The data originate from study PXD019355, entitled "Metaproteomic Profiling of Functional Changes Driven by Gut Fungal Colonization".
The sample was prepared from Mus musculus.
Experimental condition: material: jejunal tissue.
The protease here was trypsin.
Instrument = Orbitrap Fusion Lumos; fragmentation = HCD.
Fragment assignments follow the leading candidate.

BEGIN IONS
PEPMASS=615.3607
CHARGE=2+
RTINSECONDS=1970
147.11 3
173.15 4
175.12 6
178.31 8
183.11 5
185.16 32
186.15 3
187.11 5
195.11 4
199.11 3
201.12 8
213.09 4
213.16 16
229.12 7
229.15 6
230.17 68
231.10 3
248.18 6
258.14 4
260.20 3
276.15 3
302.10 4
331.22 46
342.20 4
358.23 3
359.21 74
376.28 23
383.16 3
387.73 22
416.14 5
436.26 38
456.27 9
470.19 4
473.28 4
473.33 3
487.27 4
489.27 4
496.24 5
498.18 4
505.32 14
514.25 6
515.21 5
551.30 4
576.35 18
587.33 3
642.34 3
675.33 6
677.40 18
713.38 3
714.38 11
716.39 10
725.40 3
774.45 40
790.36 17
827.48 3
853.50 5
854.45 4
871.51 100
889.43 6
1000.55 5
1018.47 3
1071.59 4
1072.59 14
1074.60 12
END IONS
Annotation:
ion	m/z
y1+ +K[TMT6plex]	376.28
y2+ +E	505.32
y3+ +A	576.35
y4+ +T	677.40
y5+ +P	774.45
y5++	387.73
y6+ +P	871.51
y6++	436.26
b1+ +[TMT6plex]-E	359.21
b2+ +P	456.27
b5+ +PTA	725.40
b6+ +E	854.45
y6-H2O+	853.50
a1+	331.22
int PP	195.11
int PT	199.11
int PPTAE	496.24
tag ion	230.17
Match: [TMT6plex]-EPPTAEK[TMT6plex]
Posterior probability: 0.99
Competing matches: none
Modifications: a TMT 6/10/11-plex tag on the N-terminus and a TMT 6/10/11-plex tag on K7; Elemental formula: C49[13C]8H94N10[15N]2O17; Bond coverage: 6 of 6; From protein: Protein ERGIC-53 (Lman1, Q9D0F3); Protein positions: 281-287; Measured neutral mass: 1228.707 Da; Residues the ladder does not order: none